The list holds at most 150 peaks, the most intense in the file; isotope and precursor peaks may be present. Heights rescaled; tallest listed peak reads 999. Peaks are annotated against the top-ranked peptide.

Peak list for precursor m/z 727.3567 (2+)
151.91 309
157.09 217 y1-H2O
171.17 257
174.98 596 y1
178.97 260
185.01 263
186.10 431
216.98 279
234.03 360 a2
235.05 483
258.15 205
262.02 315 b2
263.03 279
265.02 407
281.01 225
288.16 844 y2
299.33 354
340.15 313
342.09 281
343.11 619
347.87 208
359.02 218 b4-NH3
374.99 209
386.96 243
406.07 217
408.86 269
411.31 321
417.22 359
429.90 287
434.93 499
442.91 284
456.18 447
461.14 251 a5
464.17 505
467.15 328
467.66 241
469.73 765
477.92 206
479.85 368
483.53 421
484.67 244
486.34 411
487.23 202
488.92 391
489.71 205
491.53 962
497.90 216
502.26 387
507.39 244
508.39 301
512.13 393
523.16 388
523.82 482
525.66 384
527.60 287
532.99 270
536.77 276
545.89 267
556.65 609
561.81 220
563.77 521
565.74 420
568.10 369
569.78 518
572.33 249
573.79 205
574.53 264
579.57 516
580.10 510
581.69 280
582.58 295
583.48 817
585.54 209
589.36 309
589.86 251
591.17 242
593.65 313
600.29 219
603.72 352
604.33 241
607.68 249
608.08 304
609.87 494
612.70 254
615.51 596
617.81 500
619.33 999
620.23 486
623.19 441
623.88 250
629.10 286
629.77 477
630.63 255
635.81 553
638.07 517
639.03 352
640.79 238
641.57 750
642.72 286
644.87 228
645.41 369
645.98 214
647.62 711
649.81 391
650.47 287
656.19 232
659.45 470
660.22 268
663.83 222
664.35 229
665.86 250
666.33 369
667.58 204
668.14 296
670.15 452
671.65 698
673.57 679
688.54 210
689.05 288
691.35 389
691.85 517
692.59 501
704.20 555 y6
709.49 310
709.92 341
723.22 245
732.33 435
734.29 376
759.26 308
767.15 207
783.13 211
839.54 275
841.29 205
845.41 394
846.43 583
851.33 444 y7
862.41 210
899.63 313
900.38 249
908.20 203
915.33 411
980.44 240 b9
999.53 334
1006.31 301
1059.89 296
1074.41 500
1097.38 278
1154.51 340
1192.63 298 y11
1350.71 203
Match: NFGGLNFTEADIR - highly likely
Modifications: none; Chemical formula: C64H96N18O21; Precursor mass error: -0.6 ppm; Matched intensity: 8%; Cleavages seen: 6 of 12

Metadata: The sample analysed here came from Cupriavidus necator H16. Cupriavidus necator was grown in bioreactors on different H2:CO2 gas ratios (1:1, 3:1, 8:1) to study single cell protein and PHB production. Cell pellets were sampled on days 0, 1 and 7 for label-free proteomics to compare protein expression across gas ratios and time. Sample conditions: strain: H16 (ATCC 17699); material: cell pellet; medium: defined minimal medium DSM 55 modified. Enzyme: trypsin. Mass spectrometer: Orbitrap Fusion Lumos. Expect fragment mass errors of up to 0.5 m/z.